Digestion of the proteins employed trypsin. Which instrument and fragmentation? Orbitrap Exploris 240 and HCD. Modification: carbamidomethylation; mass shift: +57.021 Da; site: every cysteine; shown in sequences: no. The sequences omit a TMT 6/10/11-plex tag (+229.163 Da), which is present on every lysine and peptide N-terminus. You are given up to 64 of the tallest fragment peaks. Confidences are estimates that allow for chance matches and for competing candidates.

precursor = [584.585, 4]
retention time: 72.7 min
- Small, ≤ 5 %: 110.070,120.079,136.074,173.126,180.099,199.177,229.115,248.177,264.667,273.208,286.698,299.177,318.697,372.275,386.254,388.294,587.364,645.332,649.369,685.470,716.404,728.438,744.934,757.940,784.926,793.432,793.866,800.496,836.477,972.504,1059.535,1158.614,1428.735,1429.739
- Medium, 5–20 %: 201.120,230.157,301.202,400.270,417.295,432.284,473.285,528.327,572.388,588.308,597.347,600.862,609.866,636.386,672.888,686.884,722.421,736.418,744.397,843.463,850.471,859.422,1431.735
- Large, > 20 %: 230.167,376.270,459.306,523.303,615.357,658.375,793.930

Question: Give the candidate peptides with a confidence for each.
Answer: AVQSLDKN(deam)GVDLLM(ox)K
Est. probability: 0.99

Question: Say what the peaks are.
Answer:
  376.270 y1
  523.303 y2
  636.386 y3
  318.697 y3++
  301.202 b1
  400.270 b2
  528.327 b3
  615.357 b4
  728.438 b5
  843.463 b6
  600.862 b7++
  658.375 b8++
  686.884 b9++
  736.418 b10++
  793.930 b11++
  850.471 b12++
  459.306 y2-CH4SO
  572.388 y3-CH4SO
  286.698 y3-CH4SO++
  685.470 y4-CH4SO
  800.496 y5-CH4SO
  597.347 b4-H2O
  649.369 b8-H2O++
  784.926 b11-H2O++
  273.208 a1
  372.275 a2
  587.364 a4
  173.126 int SL-CO
  201.120 int SL
  229.115 int LD
  473.285 int DK
  588.308 int DKN(deam)
  645.332 int DKN(deam)G
  230.167 tag ion